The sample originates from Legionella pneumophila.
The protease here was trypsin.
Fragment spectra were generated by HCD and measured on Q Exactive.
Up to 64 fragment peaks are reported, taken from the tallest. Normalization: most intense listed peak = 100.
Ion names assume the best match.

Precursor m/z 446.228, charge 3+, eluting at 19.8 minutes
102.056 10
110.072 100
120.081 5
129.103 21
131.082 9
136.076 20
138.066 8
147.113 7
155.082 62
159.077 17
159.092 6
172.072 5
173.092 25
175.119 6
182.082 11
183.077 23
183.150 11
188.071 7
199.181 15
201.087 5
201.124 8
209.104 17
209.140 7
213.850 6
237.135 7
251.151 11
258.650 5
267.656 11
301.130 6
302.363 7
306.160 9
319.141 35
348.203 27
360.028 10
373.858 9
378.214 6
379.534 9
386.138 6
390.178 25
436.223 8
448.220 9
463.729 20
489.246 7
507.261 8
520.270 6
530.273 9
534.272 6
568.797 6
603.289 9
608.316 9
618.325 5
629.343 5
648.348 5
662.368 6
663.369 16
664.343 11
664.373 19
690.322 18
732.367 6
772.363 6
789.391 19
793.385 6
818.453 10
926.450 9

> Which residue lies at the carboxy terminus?
Tyrosine, i.e. Y.

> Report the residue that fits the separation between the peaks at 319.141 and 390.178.
The interval measures 71.037 and matches alanine (A), residue mass 71.037.

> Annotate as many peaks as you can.
110.07 [imm. H], 319.14 [y_2], 348.20 [internal PLH], 390.18 [y_3], 173.09 [a_2], 183.08 [b_2-H2O], 463.73 [y_8++], 136.08 [imm. Y], 789.39 [y_7], 690.32 [y_6], 209.10 [internal AH], 251.15 [internal LH], 182.08 [y_1], 102.06 [a_1], 379.53 [y_10+++], 926.45 [y_8], 603.29 [y_5], 530.27 [b_5-H2O], 489.25 [y_4], 237.14 [internal HV], 209.14 [internal HV-CO], 520.27 [y_9++], 568.80 [y_10++], 301.13 [y_2-H2O], 772.36 [y_7-NH3], 201.09 [b_2], 648.35 [internal PLHVSN], 629.34 [b_6-H2O]

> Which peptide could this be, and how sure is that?
EAPLHVSNVAHY [very strong, 99%]